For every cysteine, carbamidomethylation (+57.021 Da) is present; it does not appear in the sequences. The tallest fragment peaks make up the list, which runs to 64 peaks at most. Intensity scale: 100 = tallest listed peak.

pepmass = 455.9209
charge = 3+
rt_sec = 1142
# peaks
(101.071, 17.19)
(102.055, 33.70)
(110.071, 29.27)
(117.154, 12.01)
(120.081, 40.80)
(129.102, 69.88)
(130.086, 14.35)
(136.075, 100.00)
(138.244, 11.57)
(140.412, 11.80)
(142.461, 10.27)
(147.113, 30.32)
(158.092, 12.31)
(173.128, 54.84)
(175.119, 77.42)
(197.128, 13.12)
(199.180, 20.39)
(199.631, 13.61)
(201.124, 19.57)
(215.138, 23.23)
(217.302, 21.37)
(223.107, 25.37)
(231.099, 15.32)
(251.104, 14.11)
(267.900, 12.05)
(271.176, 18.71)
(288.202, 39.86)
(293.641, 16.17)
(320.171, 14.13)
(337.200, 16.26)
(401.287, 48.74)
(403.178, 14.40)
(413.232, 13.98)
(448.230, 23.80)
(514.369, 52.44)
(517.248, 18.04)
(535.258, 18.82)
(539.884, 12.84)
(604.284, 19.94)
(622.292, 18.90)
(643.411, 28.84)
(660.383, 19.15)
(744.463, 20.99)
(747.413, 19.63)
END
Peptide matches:
  RYQSSTELLIR: 99%
Error: -0.3 ppm
Share of listed intensity explained: 51%
Bond coverage: 9 of 10
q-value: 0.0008
Source protein: Core Histone H2A/H2B/H3 domain-containing protein (H312_01143, A0A059F271)
Organism: Anncaliia algerae
Order taken from the database: R1-Y2
Annotation:
101.071,imm Q
102.055,imm E
136.075,imm Y
158.092,y1-NH3
175.119,y1
231.099,int TE
271.176,y2-NH3
288.202,y2
320.171,b2
401.287,y3
448.230,b3
514.369,y4
517.248,b4-H2O
535.258,b4
604.284,b5-H2O
622.292,b5
643.411,y5
744.463,y6

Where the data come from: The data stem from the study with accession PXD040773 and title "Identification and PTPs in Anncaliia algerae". Sample origin: Anncaliia algerae. Sample details: material: purified polar tubes from germinated spores; extract: total extract: 2.5% SDS with 100 mM DTT. Peptides were produced with trypsin as the protease. For these measurements the instrument was Q Exactive HF and fragmentation was done by HCD.